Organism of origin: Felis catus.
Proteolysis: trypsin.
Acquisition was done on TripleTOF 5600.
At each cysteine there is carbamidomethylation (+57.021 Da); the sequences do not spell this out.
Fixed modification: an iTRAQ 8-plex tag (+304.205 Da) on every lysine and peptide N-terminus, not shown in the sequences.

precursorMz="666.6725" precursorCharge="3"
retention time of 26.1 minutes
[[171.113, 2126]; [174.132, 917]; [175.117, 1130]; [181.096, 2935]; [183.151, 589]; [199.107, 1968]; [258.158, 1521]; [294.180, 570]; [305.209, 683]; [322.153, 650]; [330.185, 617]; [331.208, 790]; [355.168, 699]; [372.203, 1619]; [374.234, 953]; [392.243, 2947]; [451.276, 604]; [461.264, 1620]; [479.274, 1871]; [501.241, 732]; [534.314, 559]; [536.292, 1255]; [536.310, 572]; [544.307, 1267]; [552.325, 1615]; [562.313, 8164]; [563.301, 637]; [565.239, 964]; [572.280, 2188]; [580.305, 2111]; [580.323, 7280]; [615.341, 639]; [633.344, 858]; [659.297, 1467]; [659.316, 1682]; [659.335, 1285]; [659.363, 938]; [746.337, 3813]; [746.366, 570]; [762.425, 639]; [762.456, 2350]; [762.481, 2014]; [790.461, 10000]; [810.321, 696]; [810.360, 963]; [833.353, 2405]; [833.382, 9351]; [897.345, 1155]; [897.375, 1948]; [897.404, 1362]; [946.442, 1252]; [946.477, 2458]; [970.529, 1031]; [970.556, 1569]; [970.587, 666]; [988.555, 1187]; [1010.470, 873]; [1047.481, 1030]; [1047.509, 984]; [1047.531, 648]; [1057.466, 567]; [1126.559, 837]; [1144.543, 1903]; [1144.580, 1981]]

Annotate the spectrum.
175.117 → y1 +R
322.153 → y2 +M[Oxidation]
565.239 → y4 +EN
897.375 → y8
1010.470 → y9 +I
392.243 → b1 +S
479.274 → b2 +S
580.323 → b3 +T
790.461 → b5 +PL
988.555 → b7 +PT
501.241 → y4-64
572.280 → y5-64
746.337 → y7-64
1047.509 → y10-64
461.264 → b2-18
562.313 → b3-18
659.363 → b4-18
970.556 → b7-18
451.276 → a2
552.325 → a3
305.209 → cleaved tag

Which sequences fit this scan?
SSTPLPTISSSAENM[Oxidation]R
How sure: almost certain, 99%

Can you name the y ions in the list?
y1, y2, y4, y8 and y9.

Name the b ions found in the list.
b1, b2, b3, b5 and b7.

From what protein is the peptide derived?
Thymopoietin (TMPO, A0ABI7Z603), residues 158 to 173.